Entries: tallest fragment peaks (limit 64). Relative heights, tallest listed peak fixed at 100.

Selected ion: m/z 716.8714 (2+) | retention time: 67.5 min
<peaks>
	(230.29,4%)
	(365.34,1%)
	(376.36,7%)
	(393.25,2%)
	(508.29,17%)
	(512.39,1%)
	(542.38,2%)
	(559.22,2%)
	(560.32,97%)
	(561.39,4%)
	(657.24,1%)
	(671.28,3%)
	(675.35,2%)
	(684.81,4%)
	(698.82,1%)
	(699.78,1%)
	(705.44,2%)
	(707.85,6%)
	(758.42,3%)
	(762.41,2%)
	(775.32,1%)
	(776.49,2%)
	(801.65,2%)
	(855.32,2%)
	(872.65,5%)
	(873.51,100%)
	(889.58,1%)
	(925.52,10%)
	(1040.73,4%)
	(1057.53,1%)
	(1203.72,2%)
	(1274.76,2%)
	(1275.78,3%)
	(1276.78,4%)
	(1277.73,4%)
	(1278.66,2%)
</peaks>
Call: (+229.16)-YDYSDPSK(+229.16)
Probability: 0.99
Modifications: a TMT 6/10/11-plex tag on the N-terminus and a TMT 6/10/11-plex tag on K8
Molecular formula: C59[13C]8H99N11[15N]2O21
Error: -0.4 ppm
Explained intensity: 83%
Backbone bonds with an ion: 6 of 7
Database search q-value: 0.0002
Matched peaks:
376.36 y1
393.25 b1
508.29 b2
560.32 y3
561.39 y3 M+1
671.28 b3
707.85 parent-H2O 2+
758.42 b4
873.51 b5
925.52 y6
1040.73 y7
1057.53 b7

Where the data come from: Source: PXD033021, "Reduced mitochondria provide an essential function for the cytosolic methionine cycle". Derived from Paratrimastix pyriformis. Experimental condition: material: cells; tmt channels: differential centrifugation subcellular fractions (LOPIT). Proteolytic enzyme: trypsin. Measured on Orbitrap Fusion (CID). Fragments were measured at unit resolution, so match them within 0.5 m/z.